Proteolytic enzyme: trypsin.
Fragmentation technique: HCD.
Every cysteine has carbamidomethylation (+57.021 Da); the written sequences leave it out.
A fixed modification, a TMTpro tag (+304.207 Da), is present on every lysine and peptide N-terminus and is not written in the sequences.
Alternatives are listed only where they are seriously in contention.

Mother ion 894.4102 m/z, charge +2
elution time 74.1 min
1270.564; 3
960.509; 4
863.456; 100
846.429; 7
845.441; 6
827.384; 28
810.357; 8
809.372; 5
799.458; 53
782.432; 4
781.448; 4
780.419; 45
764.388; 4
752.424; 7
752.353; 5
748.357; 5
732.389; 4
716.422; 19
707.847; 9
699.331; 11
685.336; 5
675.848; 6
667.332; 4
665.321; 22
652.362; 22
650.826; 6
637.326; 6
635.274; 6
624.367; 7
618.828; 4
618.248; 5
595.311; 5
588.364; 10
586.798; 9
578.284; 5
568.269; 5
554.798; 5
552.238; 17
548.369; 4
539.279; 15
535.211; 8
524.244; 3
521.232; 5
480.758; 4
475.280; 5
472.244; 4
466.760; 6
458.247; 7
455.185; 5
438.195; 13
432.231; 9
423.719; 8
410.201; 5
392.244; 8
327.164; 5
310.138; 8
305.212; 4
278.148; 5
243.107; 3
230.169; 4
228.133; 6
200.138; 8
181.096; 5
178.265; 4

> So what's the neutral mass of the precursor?
Using (m/z − 1.00728) × 2, the mass is 1786.806 Da.

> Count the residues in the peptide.
13 residues.

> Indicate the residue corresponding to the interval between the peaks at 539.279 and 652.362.
The interval measures 113.083 and matches leucine or isoleucine (L/I), residue mass 113.084.

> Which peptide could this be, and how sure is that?
SM(+15.99)LQT(+79.97)PPDQNLSG
Est. probability: 99%

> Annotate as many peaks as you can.
* 827.38 = y8
* 392.24 = b1
* 539.28 = b2
* 652.36 = b3
* 780.42 = b4
* 1270.56 = b8
* 809.37 = y8-H2O
* 810.36 = y8-NH3
* 475.28 = b2-CH4SO
* 588.36 = b3-CH4SO
* 716.42 = b4-CH4SO
* 863.46 = b5-H3PO4
* 960.51 = b6-H3PO4
* 624.37 = a3
* 752.42 = a4
* 310.14 = PPD internal
* 438.20 = PPDQ internal
* 455.19 = PDQN internal
* 552.24 = PPDQN internal
* 568.27 = PDQNL internal
* 665.32 = PPDQNL internal
* 305.21 = cleaved tag

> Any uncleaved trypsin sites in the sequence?
Zero missed sites.

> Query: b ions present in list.
b1, b2, b3, b4 and b8.